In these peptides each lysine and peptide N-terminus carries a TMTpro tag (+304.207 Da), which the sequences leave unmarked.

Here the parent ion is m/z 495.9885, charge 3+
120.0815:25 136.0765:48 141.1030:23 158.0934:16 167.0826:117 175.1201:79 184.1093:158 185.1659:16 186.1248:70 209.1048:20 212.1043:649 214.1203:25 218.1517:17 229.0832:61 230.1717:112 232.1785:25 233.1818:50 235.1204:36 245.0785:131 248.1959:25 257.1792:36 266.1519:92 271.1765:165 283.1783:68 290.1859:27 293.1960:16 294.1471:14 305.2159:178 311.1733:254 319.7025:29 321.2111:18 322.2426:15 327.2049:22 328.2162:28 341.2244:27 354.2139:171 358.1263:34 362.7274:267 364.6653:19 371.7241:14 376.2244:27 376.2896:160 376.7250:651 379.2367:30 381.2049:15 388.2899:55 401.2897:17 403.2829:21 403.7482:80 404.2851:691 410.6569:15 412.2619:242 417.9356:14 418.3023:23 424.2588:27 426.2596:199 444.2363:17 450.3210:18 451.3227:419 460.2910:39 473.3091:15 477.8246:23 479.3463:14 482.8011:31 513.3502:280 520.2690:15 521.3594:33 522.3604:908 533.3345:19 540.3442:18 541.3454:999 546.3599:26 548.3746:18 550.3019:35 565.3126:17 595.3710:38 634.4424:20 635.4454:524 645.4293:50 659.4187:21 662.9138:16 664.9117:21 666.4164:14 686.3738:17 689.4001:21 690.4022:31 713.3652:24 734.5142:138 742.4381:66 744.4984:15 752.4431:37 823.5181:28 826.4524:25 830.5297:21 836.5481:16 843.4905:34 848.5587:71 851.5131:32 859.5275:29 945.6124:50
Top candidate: VHPNVLAK
Confidence: confident, 99%
Modified residues: only the fixed ones | Elemental formula: C56[13C]14H118N14[15N]4O16 | Error: +7.6 ppm | Explained intensity: 70% | Backbone bonds with an ion: 7 of 7 | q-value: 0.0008 | Species: Mus musculus | Measured neutral mass: 1484.944 Da
Peak assignments: 184.1093 (int. PN-CO), 186.1248 (int. NV-CO), 212.1043 (int. PN), 214.1203 (int. NV), 235.1204 (int. HP), 271.1765 (b2 2+), 305.2159 (intact tag), 311.1733 (int. PNV), 319.7025 (b3 2+), 327.2049 (int. NVL), 376.2896 (a1), 376.7250 (b4 2+), 404.2851 (b1), 424.2588 (int. PNVL), 426.2596 (b5 2+), 451.3227 (y1), 473.3091 (y6 2+), 482.8011 (b6 2+), 513.3502 (a2), 522.3604 (y2), 541.3454 (b2), 635.4454 (y3), 734.5142 (y4), 752.4431 (b4), 823.5181 (a5), 848.5587 (y5), 851.5131 (b5), 945.6124 (y6)

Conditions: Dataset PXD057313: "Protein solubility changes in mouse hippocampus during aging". The sample was taken from Mus musculus. Sample conditions: run type: fraction series; material: hippocampus; fraction: 11. Proteolysis was carried out with trypsin. Acquired on Orbitrap Exploris 480 with HCD.